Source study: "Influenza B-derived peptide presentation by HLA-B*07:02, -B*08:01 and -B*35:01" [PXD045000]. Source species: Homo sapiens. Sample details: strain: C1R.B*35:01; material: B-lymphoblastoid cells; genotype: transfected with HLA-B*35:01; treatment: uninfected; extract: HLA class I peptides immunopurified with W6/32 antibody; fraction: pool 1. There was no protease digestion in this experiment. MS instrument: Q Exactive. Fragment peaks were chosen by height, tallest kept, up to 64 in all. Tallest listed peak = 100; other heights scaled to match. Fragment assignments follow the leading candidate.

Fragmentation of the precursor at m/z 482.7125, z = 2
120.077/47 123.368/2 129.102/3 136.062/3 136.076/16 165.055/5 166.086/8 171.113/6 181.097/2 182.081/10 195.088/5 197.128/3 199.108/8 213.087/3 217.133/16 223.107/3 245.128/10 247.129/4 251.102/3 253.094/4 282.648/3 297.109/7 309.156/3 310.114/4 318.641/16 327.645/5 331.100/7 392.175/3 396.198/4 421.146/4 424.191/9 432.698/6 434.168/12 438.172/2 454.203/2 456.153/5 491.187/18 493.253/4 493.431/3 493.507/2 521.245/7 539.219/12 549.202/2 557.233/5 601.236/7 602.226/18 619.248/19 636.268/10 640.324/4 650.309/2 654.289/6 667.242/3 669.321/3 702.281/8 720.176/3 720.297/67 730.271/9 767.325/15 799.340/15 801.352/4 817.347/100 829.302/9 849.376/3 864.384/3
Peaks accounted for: 817.35 -> y7; 720.30 -> y6; 619.25 -> y5; 602.23 -> y5-NH3; 491.19 -> y4; 136.08 -> imm. Y; 217.13 -> a2; 799.34 -> y7-H2O; 434.17 -> y3; 182.08 -> y1; 245.13 -> b2; 424.19 -> TQGH internal; 702.28 -> y6-H2O; 199.11 -> PT internal; 521.25 -> PTQGH internal; 297.11 -> y2; 601.24 -> y5-H2O; 171.11 -> PT-CO internal; 195.09 -> GH internal; 253.09 -> HD internal; 310.11 -> GHD internal; 392.18 -> b7++; 650.31 -> b6-H2O; 438.17 -> QGHD internal; 181.10 -> PT-H2O internal
What it could be:
- FPTQGHDY [99%]
Molecular formula: C44H57N11O14
Monoisotopic mass: 963.4086 Da
Share of listed intensity explained: 61%
Bonds covered: 7 of 7
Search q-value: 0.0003
Protein: Activating signal cointegrator 1 complex subunit 3 (ASCC3, Q8N3C0)
Organism: Homo sapiens
Neutral mass: 963.410 Da
Order not fixed by the main ion series: none